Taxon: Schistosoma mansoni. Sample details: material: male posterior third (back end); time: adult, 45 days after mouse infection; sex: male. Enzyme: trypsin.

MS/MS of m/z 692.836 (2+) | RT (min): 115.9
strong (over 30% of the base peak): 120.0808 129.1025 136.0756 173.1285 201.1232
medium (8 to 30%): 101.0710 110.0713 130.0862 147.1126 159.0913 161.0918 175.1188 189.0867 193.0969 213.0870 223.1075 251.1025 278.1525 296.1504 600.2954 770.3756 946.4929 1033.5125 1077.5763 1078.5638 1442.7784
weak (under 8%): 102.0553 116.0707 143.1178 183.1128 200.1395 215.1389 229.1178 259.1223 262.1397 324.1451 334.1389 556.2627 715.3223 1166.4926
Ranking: {"TSYSPDLTELMK": "high, 90%"}
Chemical formula: C60H97N13O22S | Monoisotopic mass: 1383.6592 Da | Share of listed intensity explained: 40% | Cleavages seen: 5 of 11 | Residues whose order the peaks leave open: T1-S2, P5-L10
Peak assignments: 102.0553 (Imm-E) | 129.1025 (y1-H2O) | 130.0862 (y1-NH3) | 136.0756 (Imm-Y) | 147.1126 (y1) | 161.0918 (a2) | 189.0867 (b2) | 278.1525 (y2) | 334.1389 (b3-H2O) | 556.2627 (internal-PDLTE) | 946.4929 (y8) | 1033.5125 (y9)